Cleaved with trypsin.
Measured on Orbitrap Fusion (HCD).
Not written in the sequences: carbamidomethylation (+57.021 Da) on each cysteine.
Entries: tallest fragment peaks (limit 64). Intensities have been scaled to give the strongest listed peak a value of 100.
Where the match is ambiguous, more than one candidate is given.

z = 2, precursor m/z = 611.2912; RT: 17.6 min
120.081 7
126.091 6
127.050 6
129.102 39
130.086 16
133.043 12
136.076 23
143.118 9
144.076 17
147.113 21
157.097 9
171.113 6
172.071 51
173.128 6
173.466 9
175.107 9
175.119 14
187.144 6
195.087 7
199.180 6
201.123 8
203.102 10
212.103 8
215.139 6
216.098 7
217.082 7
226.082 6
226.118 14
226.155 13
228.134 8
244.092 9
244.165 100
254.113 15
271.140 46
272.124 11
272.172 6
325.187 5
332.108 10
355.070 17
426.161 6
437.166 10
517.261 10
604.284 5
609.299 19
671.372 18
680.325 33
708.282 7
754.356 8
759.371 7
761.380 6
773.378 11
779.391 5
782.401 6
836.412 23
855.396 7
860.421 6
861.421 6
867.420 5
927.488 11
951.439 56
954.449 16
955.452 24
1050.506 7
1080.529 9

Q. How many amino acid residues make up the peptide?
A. Number of residues: 12.

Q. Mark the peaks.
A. [(147.11, "y1 +K"), (244.17, "y2 +P"), (517.26, "y5 +SAD"), (680.33, "y6 +Y"), (779.39, "y7 +V"), (836.41, "y8 +G"), (951.44, "y9 +D"), (1050.51, "y10 +V"), (172.07, "b2 +NG"), (271.14, "b3 +V"), (129.10, "y1-H2O"), (130.09, "y1-NH3"), (226.16, "y2-H2O"), (761.38, "y7-H2O"), (254.11, "b3-NH3"), (426.16, "b5-NH3"), (144.08, "a2"), (157.10, "internal GV"), (272.12, "internal GVD"), (437.17, "internal YSAD"), (136.08, "Imm-Y")]

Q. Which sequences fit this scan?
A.
1. NGVDGVYSADPK, 99%

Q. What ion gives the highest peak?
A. You are looking at y2 at m/z 244.165, which corresponds to the last 2 residues (PK), charge 1+.

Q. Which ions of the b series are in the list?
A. b2 and b3.